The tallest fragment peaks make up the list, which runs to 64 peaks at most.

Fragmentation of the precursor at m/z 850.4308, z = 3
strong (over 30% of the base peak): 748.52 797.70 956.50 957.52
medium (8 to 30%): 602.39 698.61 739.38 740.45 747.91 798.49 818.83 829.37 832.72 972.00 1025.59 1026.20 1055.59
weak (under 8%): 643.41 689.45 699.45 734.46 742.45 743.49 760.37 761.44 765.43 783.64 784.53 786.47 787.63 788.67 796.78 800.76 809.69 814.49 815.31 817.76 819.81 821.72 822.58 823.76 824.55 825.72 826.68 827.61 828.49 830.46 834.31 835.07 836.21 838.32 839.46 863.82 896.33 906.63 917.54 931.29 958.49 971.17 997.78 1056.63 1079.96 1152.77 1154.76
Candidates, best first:
1) [+229.1629]-NEEHIPDSPFVVPVASPSGDAR: 0.99
Monoisotopic mass: 2548.2761 Da | Error: -2.2 ppm | Matched intensity: 48% | Backbone bonds with an ion: 6 of 21 | Observed mass: 2548.271 Da | Order not fixed by the main ion series: N1-H4, I5-F10, P13-V14, S16-R22
What each peak is:
602.39,y6 or b3
689.45,y7
698.61,b10++
739.38,b4
740.45,b4 isotope
747.91,b11++
760.37,y8
797.70,b12++
956.50,y10
957.52,y10 isotope
1055.59,y11
1056.63,y11 isotope

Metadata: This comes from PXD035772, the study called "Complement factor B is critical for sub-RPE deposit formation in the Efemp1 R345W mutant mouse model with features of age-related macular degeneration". Sample species: Mus musculus. Protein digestion was performed with trypsin. Fragment spectra were generated by CID and measured on Orbitrap Fusion Lumos. Expect fragment mass errors of up to 0.5 m/z.